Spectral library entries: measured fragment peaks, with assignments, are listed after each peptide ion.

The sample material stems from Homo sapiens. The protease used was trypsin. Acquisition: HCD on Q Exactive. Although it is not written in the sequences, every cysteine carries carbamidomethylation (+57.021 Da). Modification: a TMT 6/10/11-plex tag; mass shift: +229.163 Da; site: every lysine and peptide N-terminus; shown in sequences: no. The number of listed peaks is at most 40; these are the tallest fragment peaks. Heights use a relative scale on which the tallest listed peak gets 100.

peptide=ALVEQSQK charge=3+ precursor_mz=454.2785
120.081	7	?
136.076	12	?
143.118	9	?
171.076	5	?
175.119	19	?
186.153	5	?
188.160	7	?
229.167	5	?
230.170	93	tag ion
240.098	8	?
243.665	5	?
244.157	5	y2-NH3^2
248.181	65	?
264.155	5	?
273.212	11	a1
301.207	45	b1
343.254	7	?
351.210	5	y4-H2O^2
375.273	5	?
376.276	82	y1
386.296	16	a2
388.239	5	?
402.254	6	?
414.291	100	b2
420.742	5	?
433.297	14	?
447.313	7	?
485.365	11	a3
487.307	27	y2-NH3
504.334	18	y2
513.360	74	b3
517.246	5	?
519.280	7	?
565.317	5	?
591.366	27	y3
614.407	8	a4
642.402	31	b4
659.429	6	?
702.400	6	y4-NH3
770.461	5	b5
How sure: confident, 99%

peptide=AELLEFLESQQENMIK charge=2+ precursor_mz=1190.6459
124.832	6	?
138.055	12	?
139.244	6	?
160.833	7	?
169.243	8	?
204.087	11	?
230.170	86	tag ion
231.855	9	?
242.148	9	?
248.179	8	?
273.213	21	a1
280.929	9	?
301.207	18	b1
329.468	11	?
376.275	90	y1
383.986	13	?
402.254	16	a2
412.155	10	?
430.249	71	b2
474.265	13	?
489.358	21	y2
543.332	64	b3
622.841	12	?
656.417	22	b4
734.443	43	y4
785.460	100	b5
928.062	14	?
932.529	56	b6
1045.614	43	b7
1060.471	14	?
1174.654	24	b8
1206.632	14	y8
1260.368	16	?
1306.614	13	?
1335.661	17	?
1595.811	15	?
1789.729	17	?
2158.978	16	?
How sure: confident, 99%